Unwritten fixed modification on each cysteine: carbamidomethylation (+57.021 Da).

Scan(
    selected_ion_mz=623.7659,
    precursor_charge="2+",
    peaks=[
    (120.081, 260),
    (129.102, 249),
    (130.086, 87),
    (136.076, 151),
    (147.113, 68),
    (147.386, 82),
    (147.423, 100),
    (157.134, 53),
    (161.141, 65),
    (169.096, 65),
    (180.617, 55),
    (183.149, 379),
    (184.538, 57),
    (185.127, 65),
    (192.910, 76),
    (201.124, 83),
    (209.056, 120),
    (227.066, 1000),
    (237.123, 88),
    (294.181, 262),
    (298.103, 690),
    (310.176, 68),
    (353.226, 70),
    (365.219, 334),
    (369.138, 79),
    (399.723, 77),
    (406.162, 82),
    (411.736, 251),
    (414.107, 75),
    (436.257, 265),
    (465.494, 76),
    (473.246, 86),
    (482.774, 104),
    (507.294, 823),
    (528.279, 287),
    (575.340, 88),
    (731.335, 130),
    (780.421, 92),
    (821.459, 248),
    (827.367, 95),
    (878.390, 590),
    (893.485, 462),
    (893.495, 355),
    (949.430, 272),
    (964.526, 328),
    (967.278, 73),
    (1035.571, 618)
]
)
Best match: EN[-17.0265]AAFEEYYK
Probability: 75%
Precursor neutral mass: 1245.517 Da
Peak assignments: 147.113: y1, 310.176: y2, 473.246: y3, 731.335: y5, 878.390: y6, 949.430: y7, 227.066: b2, 298.103: b3, 369.138: b4, 129.102: y1-18, 130.086: y1-17, 209.056: b2-18, 406.162: int(FEE), 120.081: imm(F), 136.076: imm(Y)

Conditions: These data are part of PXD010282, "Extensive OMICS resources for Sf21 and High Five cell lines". The study's record names Spodoptera frugiperda and Trichoplusia ni. Experimental condition: strain: High Five; material: cells; extract: tryptic peptides, high pH reversed-phase prefractionated; method: MaxQuant Andromeda peak list, HCD FTMS. The proteins had been digested by trypsin. Fragment peaks have been charge-reduced to 1+ wherever their charge could be determined.